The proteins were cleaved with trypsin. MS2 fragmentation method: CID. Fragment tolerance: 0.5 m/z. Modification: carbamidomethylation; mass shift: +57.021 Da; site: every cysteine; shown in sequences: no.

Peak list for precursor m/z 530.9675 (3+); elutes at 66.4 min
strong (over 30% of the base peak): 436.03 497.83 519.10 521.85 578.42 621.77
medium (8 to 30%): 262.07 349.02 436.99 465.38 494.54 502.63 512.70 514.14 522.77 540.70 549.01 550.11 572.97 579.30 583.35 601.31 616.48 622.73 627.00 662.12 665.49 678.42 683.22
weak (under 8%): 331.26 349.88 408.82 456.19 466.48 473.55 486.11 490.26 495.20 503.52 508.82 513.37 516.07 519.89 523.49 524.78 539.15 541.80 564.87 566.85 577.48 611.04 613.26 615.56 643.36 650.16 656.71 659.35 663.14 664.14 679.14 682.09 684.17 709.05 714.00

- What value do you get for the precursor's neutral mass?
  The neutral mass is 1589.881 Da, from (m/z − 1.00728) × 3.

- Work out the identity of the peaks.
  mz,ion
621.77,b12²⁺
578.42,b11²⁺
521.85,b10²⁺
436.03,y4
349.02,y3
665.49,b13²⁺ or y13-H2O²⁺
465.38,b9²⁺
549.01,y5
662.12,y6
512.70,b10-H2O²⁺
550.11,y5 M+1
262.07,y2
436.99,y4 M+1
663.14,y6 M+1

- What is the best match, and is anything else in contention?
  DKSGPFLAIIISSSR (confidence 99%)

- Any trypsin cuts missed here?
  No cut occurred after K2, so the count is 1.

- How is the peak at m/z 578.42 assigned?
  m/z 578.42: b11²⁺, the first 11 residues (DKSGPFLAIII), charge 2+.